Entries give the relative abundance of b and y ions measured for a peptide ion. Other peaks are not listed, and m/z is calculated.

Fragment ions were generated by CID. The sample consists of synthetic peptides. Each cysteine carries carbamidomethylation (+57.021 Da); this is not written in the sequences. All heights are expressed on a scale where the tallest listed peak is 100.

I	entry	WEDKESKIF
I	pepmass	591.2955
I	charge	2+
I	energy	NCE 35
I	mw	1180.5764
ProductMz,Intensity,label
508.756,100,b8 2+
494.297,27,y4
903.421,26,b7
866.462,20,y7
279.170,11,y2
452.214,11,b7 2+
559.251,11,b4
316.129,9,b2
688.294,8,b5
433.735,5,y7 2+
751.435,5,y6
775.326,5,b6
1016.505,5,b8
376.221,3,y6 2+
431.156,3,b3
623.340,3,y5
995.504,3,y8
280.129,2,b4 2+
407.265,2,y3
498.256,2,y8 2+
388.167,1,b6 2+
END

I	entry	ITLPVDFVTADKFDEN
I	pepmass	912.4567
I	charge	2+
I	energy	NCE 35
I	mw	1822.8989
ProductMz,Intensity,label
748.849,100,y13 2+
805.391,70,y14 2+
1496.690,54,y13
939.405,49,y8
838.358,36,y7
1185.542,24,y10
1300.569,24,y11
767.321,21,y6
1038.474,21,y9
846.430,15,b15 2+
652.294,12,y5
781.909,10,b14 2+
1562.810,10,b14
1447.783,9,b13
885.508,8,b8
639.371,7,b6
1172.620,7,b11
1609.774,5,y14
524.199,4,y4
855.915,4,y15 2+
1399.638,4,y12
425.276,3,b4
786.440,3,b7
724.395,2,b13 2+
986.556,2,b9
1057.593,2,b10
377.130,1,y3
1691.853,1,b15
END

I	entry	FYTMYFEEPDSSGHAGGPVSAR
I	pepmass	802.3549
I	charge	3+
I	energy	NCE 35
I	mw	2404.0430
ProductMz,Intensity,label
850.387,100,y17 2+
931.919,83,y18 2+
1047.963,70,y20 2+
647.810,37,y14 2+
997.439,34,y19 2+
712.332,27,y15 2+
776.853,25,y16 2+
851.448,22,y9
412.187,8,b3
706.291,7,b5
311.139,5,b2
643.352,5,y7
853.359,5,b6
982.401,5,b7
1111.444,5,b8
541.771,4,y12 2+
543.227,4,b4
714.389,4,y8
1082.534,3,y12
498.254,2,y11 2+
586.331,2,y6
599.284,2,y13 2+
910.367,2,b16 2+
1129.495,2,y21 2+
426.228,1,y9 2+
529.309,1,y5
846.338,1,b14 2+
995.502,1,y11
1294.613,1,y14
END

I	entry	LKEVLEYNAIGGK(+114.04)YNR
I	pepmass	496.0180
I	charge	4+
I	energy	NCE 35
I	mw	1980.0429
ProductMz,Intensity,label
635.320,100,y10 2+
553.789,56,y9 2+
423.883,55,y10 3+
461.249,55,y7 2+
404.707,54,y6 2+
699.842,52,y11 2+
623.327,19,y15 3+
356.716,18,b6 2+
712.424,16,b6
452.225,15,y3
470.297,15,b4
583.381,14,b5
808.406,13,y6
438.247,12,b7 2+
292.194,10,b5 2+
376.196,8,y5 2+
530.787,7,b9 2+
347.685,6,y4 2+
466.897,6,y11 3+
270.140,5,y6 3+
242.186,4,b2
369.528,4,y9 3+
564.970,4,b14 3+
587.329,4,b10 2+
289.162,3,y2
580.629,3,y14 3+
694.363,3,y4
751.385,3,y5
186.118,2,b3 2+
307.835,2,y7 3+
371.229,2,b3
504.592,2,y12 3+
510.616,2,b13 3+
615.840,2,b11 2+
644.351,2,b12 2+
875.487,2,b7
921.490,2,y7
1060.567,2,b9
175.119,1,y1
331.514,1,y8 3+
537.614,1,y13 3+
END

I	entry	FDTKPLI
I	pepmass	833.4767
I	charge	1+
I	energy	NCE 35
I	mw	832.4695
ProductMz,Intensity,label
571.381,100,y5
702.382,49,b6
342.239,35,y3
364.150,17,b3
492.245,16,b4
589.298,10,b5
470.334,6,y4
263.103,5,b2
686.408,3,y6
END

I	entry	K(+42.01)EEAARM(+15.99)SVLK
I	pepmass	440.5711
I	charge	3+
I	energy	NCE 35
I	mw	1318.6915
ProductMz,Intensity,label
510.779,100,y9 2+
429.198,70,b3
575.300,64,y10 2+
481.224,16,b8 2+
300.155,14,b2
410.739,14,y7 2+
530.758,10,b9 2+
147.113,7,y1
375.221,7,y6 2+
500.235,6,b4
587.300,6,b10 2+
359.265,5,y3
260.197,4,y2
364.190,4,b6 2+
446.297,4,y4
593.333,3,y5
874.409,3,b7
1060.509,3,b9
286.140,2,b5 2+
571.272,2,b5
250.621,1,b4 2+
297.170,1,y5 2+
727.373,1,b6
END

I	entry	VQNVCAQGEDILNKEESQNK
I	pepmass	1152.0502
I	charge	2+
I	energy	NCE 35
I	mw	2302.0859
ProductMz,Intensity,label
1503.729,100,y13
1038.487,90,y18 2+
1202.638,85,y10
976.469,79,y8
1089.553,75,y9
734.332,51,y6
1317.664,49,y11
981.465,46,y17 2+
1101.463,44,b10
1702.824,42,y15
862.427,32,y7
1827.854,31,b16
1862.855,31,y16
1021.976,26,b18 2+
1102.516,26,y19 2+
476.246,24,y4
986.436,23,b9
1698.812,21,b15
605.289,20,y5
800.372,19,b7
1327.631,19,b12
931.931,16,y16 2+
672.313,14,b6
851.916,14,y15 2+
849.909,13,b15 2+
1914.886,13,b17
1214.547,12,b11
342.177,11,b3
1631.787,11,y14
1446.707,10,y12
601.276,9,b5
1078.997,9,b19 2+
441.246,8,b4
1569.769,8,b14
914.431,6,b16 2+
816.397,5,y14 2+
857.393,5,b8
1961.923,5,y17
389.214,4,y3
752.368,4,y13 2+
659.336,3,y11 2+
957.947,3,b17 2+
1441.674,3,b13
785.388,2,b14 2+
723.857,1,y12 2+
END

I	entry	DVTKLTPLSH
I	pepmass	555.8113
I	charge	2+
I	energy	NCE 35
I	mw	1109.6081
ProductMz,Intensity,label
453.246,100,y4
667.377,79,y6
448.764,74,y8 2+
658.377,50,b6
955.546,41,b9
243.109,37,y2
896.520,28,y8
868.514,25,b8
498.298,24,y9 2+
795.472,24,y7
444.245,19,b4
398.240,17,y7 2+
316.150,14,b3
215.103,10,b2
356.193,8,y3
478.277,6,b9 2+
156.077,3,y1
329.692,2,b6 2+
434.761,2,b8 2+
755.430,2,b7
END

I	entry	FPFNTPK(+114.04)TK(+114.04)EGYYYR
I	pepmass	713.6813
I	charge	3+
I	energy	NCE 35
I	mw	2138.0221
ProductMz,Intensity,label
766.878,100,y10 2+
721.330,55,y5
850.373,49,y6
947.958,40,y13 2+
874.424,37,y12 2+
664.309,32,y4
704.340,31,b6
817.402,30,y11 2+
597.283,26,y8 2+
645.336,26,b9 2+
501.246,22,y3
607.287,20,b5
996.484,18,y14 2+
819.899,14,b12 2+
245.128,10,b2
546.759,10,y7 2+
338.182,8,y2
1092.511,8,y7
392.197,7,b3
506.240,7,b4
738.367,7,b11 2+
1193.559,7,y8
901.431,6,b13 2+
946.478,6,b7
1047.526,6,b8
982.963,5,b14 2+
251.126,4,y3 2+
524.267,4,b8 2+
361.169,2,y5 2+
425.690,2,y6 2+
473.743,2,b7 2+
1532.749,2,y10
1289.664,1,b9
END

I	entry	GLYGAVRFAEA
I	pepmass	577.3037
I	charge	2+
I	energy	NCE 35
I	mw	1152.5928
ProductMz,Intensity,label
532.780,100,b10 2+
935.510,37,b9
492.251,33,y9 2+
692.373,15,y6
593.304,14,y5
717.404,14,b7
820.431,14,y8
561.303,11,b6
437.203,8,y4
462.235,8,b5
468.259,8,b9 2+
219.098,5,y2
864.473,5,b8
763.410,4,y7
983.495,4,y9
334.176,3,b3
391.198,3,b4
290.135,1,y3
END

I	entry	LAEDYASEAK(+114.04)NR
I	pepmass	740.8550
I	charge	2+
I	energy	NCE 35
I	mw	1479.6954
ProductMz,Intensity,label
818.411,100,y6
731.379,81,y5
889.449,78,y7
602.337,65,y4
684.313,52,y11 2+
531.300,42,y3
663.298,31,b6
1052.512,31,y8
648.794,30,y10 2+
289.162,17,y2
592.261,17,b5
1192.548,17,b10
879.373,16,b8
429.198,15,b4
950.410,13,b9
1167.539,13,y9
526.760,8,y8 2+
584.273,8,y9 2+
1306.591,6,b11
314.171,5,b3
750.330,4,b7
1296.582,4,y10
445.228,1,y7 2+
596.778,1,b10 2+
END

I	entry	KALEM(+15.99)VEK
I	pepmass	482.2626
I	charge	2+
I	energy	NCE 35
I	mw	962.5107
ProductMz,Intensity,label
835.423,100,y7
442.266,72,b4
764.386,49,y6
817.412,33,b7
522.259,14,y4
651.302,14,y5
418.215,9,y7 2+
688.370,9,b6
147.113,7,y1
200.139,7,b2
276.155,7,y2
313.223,5,b3
375.224,5,y3
382.697,5,y6 2+
409.210,5,b7 2+
589.301,5,b5
295.154,2,b5 2+
END